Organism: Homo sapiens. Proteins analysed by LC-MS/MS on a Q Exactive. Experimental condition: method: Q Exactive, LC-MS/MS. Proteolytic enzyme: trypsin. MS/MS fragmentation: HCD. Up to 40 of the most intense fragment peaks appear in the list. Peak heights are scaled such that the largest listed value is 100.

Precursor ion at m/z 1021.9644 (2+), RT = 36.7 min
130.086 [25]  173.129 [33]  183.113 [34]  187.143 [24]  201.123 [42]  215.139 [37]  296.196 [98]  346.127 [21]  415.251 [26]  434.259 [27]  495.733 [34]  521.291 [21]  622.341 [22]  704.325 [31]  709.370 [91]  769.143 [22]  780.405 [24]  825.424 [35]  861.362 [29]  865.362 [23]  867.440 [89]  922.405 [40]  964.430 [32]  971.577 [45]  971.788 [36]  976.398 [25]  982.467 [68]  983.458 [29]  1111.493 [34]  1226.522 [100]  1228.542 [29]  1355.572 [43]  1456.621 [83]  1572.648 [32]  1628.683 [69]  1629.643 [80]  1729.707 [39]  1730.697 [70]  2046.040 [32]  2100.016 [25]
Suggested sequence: VTLTGDTEDEDSASTSSSLK
Posterior probability: 99%
Other contenders: none close
Mods: none; Chemical formula: C81H135N21O40; Calculated mass: 2041.9175 Da; Precursor mass error: -1.6 ppm; Bonds covered: 14 of 19; Protein: Bromodomain adjacent to zinc finger domain protein 2B (BAZ2B, Q9UIF8); Location: 2008-2027; Organism: Homo sapiens; Neutral mass: 2041.914 Da; Residues whose order the peaks leave open: V1-T2, G5-D6, S17-K20
Peak annotations:
130.086 [25][y1-NH3]  173.129 [33][a2]  183.113 [34][b2-H2O]  187.143 [24][int(TL-CO)]  201.123 [42][b2]  215.139 [37][int(TL)]  296.196 [98][b3-H2O]  346.127 [21][none]  415.251 [26][b4]  434.259 [27][y4]  495.733 [34][none]  521.291 [21][y5]  622.341 [22][y6]  704.325 [31][none]  709.370 [91][y7]  769.143 [22][none]  780.405 [24][y8]  825.424 [35][none]  861.362 [29][none]  865.362 [23][y17 2+]  867.440 [89][y9]  922.405 [40][none]  964.430 [32][none]  971.577 [45][none]  971.788 [36][none]  976.398 [25][none]  982.467 [68][y10]  983.458 [29][none]  1111.493 [34][y11]  1226.522 [100][y12]  1228.542 [29][none]  1355.572 [43][y13]  1456.621 [83][y14]  1572.648 [32][none]  1628.683 [69][y16]  1629.643 [80][none]  1729.707 [39][y17]  1730.697 [70][y17 iso1]  2046.040 [32][none]  2100.016 [25][none]